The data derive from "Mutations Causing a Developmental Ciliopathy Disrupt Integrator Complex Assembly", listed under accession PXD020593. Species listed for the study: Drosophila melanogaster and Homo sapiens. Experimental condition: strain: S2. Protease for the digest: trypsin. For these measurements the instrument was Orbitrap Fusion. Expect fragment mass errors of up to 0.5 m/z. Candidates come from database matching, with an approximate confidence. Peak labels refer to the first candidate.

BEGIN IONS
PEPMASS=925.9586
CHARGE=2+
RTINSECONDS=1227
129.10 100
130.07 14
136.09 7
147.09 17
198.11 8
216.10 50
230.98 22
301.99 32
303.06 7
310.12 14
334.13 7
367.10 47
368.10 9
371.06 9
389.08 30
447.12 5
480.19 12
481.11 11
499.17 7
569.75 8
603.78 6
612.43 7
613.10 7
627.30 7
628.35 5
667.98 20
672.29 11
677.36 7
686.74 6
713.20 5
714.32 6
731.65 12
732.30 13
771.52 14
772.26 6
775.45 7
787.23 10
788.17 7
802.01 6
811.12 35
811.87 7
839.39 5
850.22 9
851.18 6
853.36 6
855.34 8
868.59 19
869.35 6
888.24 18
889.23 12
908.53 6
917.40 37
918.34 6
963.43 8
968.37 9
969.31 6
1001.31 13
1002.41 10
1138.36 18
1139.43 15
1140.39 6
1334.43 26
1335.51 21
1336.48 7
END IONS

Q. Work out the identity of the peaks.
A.
mz,ion
147.09,y(1) +K
310.12,y(2) +Y
367.10,y(3) +G
480.19,y(4) +I
627.30,y(5) +F
787.23,y(6) +C(+57.02)
888.24,y(7) +T
1001.31,y(8) +L
1138.36,y(9) +H
569.75,y(9)²⁺
667.98,y(11)²⁺ +PV
732.30,y(12)²⁺ +K
775.45,y(13)²⁺ +S
811.12,y(14)²⁺ +A
868.59,y(15)²⁺ +D
230.98,b(2) +DD
301.99,b(3) +A
389.08,b(4) +S
713.20,b(7) +KPV
850.22,b(8) +H
963.43,b(9) +L
771.52,b(14)²⁺
129.10,y(1)-H2O
371.06,b(4)-H2O
499.17,b(5)-H2O
136.09,Imm-Y
368.10,y(3) isotope
851.18,b(8) isotope
889.23,y(7) isotope
1002.41,y(8) isotope
1139.43,y(9) isotope

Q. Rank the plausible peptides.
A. DDASKPVHLTC(+57.02)FIGYK
Reliability: 99%

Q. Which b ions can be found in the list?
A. b2, b3, b4, b7, b8, b9 and b14.

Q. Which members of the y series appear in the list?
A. y1, y2, y3, y4, y5, y6, y7, y8, y9, y11, y12, y13, y14 and y15.

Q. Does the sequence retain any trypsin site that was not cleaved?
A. None were missed.

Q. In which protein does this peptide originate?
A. Large ribosomal subunit protein uL3 (RpL3, O16797, Drosophila melanogaster), residues 35 to 50 (not unique: other genes encoding it, 1).